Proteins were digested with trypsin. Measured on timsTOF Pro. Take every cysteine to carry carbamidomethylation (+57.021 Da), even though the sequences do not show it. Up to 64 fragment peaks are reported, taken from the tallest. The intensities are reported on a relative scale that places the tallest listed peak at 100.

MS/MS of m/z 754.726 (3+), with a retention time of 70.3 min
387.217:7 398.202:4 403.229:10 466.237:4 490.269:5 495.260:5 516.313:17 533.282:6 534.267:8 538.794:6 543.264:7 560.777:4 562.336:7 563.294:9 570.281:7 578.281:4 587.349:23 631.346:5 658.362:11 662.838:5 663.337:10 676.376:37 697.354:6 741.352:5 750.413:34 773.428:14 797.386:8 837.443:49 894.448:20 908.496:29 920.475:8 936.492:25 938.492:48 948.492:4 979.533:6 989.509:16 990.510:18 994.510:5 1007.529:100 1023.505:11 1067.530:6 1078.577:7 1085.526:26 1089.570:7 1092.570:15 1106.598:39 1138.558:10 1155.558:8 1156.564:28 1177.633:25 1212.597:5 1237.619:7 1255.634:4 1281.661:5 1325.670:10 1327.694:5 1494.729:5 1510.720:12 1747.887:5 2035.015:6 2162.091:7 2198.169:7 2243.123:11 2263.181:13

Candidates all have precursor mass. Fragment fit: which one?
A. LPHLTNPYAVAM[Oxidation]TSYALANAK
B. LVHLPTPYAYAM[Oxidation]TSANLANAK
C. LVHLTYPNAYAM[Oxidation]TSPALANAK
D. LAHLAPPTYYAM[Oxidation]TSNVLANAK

Answer: A, LPHLTNPYAVAM[Oxidation]TSYALANAK. How many b and y ions does each candidate match? 19 for A, 2 for B, 5 for C and 2 for D.

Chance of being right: 99%
Marked peaks: {"387.217": "b7^2", "403.229": "y4", "466.237": "internal HLTN", "495.260": "b9-H2O^2", "516.313": "y5", "534.267": "y10-H2O^2", "543.264": "y10^2", "562.336": "b5", "563.294": "internal PHLTN", "587.349": "y6", "658.362": "b6-H2O", "662.838": "b12^2", "676.376": "b6", "750.413": "y7", "773.428": "b7", "837.443": "y8", "908.496": "a8", "920.475": "y9-H2O", "936.492": "b8", "938.492": "y9", "979.533": "a9", "989.509": "b9-H2O", "990.510": "b9-NH3", "1007.529": "b9", "1085.526": "y10", "1089.570": "b10-NH3", "1092.570": "y11-CH4SO", "1106.598": "b10", "1138.558": "y11-H2O", "1156.564": "y11", "1177.633": "b11", "1237.619": "y12-H2O", "1255.634": "y12", "1494.729": "b14-H2O"}